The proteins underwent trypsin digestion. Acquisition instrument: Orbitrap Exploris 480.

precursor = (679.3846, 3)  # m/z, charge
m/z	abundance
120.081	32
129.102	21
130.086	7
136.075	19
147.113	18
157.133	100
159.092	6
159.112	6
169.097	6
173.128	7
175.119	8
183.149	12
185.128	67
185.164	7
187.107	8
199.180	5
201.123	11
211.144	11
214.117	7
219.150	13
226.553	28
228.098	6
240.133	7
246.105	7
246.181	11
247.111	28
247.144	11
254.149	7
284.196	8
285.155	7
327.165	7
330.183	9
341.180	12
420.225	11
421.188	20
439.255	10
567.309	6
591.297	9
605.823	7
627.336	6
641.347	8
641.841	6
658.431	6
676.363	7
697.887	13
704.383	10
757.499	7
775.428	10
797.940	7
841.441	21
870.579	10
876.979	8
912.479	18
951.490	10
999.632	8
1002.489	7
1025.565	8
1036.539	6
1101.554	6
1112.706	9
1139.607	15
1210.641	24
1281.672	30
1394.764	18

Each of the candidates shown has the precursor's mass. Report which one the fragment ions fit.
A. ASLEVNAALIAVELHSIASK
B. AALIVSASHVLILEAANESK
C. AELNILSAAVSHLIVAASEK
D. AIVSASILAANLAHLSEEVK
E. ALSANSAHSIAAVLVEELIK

Best fit: D
How many b and y ions does each candidate match? 2 for A, 1 for B, 1 for C, 18 for D and 2 for E.

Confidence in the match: 0.99
Fragment ions: 147.113 (y1); 246.181 (y2); 591.297 (y5); 704.383 (y6); 841.441 (y7); 912.479 (y8); 1025.565 (y9); 1139.607 (y10); 1210.641 (y11); 605.823 (y11^2); 1281.672 (y12); 641.347 (y12^2); 1394.764 (y13); 697.887 (y13^2); 797.940 (y15^2); 876.979 (y17^2); 185.128 (b2); 284.196 (b3); 129.102 (y1-H2O); 130.086 (y1-NH3); 157.133 (a2); 159.112 (int(VS-CO)); 169.097 (int(VS-H2O)); 173.128 (int(SI-CO)); 187.107 (int(VS)); 201.123 (int(SI))